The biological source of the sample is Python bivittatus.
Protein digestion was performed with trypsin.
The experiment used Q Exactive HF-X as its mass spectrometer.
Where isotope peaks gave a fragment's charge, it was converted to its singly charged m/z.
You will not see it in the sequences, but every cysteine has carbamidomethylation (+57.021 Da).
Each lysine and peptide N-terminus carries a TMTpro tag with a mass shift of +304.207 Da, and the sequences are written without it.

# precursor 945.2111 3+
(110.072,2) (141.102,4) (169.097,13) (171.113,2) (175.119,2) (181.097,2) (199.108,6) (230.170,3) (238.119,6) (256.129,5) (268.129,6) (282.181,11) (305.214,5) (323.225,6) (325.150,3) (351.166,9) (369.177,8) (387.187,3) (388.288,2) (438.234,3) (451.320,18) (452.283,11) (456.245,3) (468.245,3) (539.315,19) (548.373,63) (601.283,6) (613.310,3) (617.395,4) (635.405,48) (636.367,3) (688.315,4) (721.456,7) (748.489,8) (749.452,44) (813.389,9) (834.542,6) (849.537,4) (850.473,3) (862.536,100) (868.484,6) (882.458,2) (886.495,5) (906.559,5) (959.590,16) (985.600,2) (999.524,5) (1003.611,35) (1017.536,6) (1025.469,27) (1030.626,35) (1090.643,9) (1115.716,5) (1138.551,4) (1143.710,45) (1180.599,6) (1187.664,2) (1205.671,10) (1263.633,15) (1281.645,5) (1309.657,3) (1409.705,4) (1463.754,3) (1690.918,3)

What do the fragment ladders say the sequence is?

The uncharged mass of the precursor at m/z 945.2111 (3+) is 2832.611 Da.

y series, C-terminal residue first, counted from water plus a proton (19.018):
y1 451.320: +432.302 = K(+304.21)
y2 548.373: +97.053 = P
y3 635.405: +87.032 = S
y4 748.489: +113.084 = L/I
y5 849.537: +101.048 = T
y6 906.559: +57.022 = G
y7 1003.611: +97.052 = P
y8 1090.643: +87.032 = S
y9 1205.671: +115.028 = D
y(n) 1690.918: +485.247 = a gap that this step does not resolve
Gap between the last y ion and the whole peptide (MH+): 1142.70 = a gap that this step does not resolve

b ladder (N-terminus first), start = proton (1.007):
b1 452.283: +451.276 = F with the terminal +304.21
b2 539.315: +87.032 = S
b3 636.367: +97.052 = P
b4 749.452: +113.085 = L/I
b5 862.536: +113.084 = L/I
b6 959.590: +97.054 = P
b7 1030.626: +71.036 = A
b8 1143.710: +113.084 = L/I

Result: FSPLLPAL<gap 485.247>DSPGTLSPK, incomplete where a mass is shown. Each L may be isoleucine.

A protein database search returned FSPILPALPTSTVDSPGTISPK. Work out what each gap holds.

PTSTV weighs 485.249, for the gap of 485.247.
The peptide's calculated mass is 2832.613 Da.

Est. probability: 0.99
What each peak is: {"451.320": "y1", "548.373": "y2", "635.405": "y3", "748.489": "y4", "849.537": "y5", "906.559": "y6", "1003.611": "y7", "1090.643": "y8", "1205.671": "y9", "1690.918": "y14", "452.283": "b1", "539.315": "b2", "636.367": "b3", "749.452": "b4", "862.536": "b5", "959.590": "b6", "1030.626": "b7", "1143.710": "b8", "617.395": "y3-H2O", "985.600": "y7-H2O", "1187.664": "y9-H2O", "721.456": "a4", "834.542": "a5", "1115.716": "a8", "141.102": "PA-CO internal", "169.097": "PA internal", "171.113": "PT-CO internal", "181.097": "PT-H2O internal", "199.108": "PT internal", "238.119": "PGT-H2O internal", "256.129": "PGT internal", "282.181": "LPA internal", "387.187": "PTST internal", "456.245": "PGTIS internal", "601.283": "PTSTVD internal", "305.214": "whole tag"}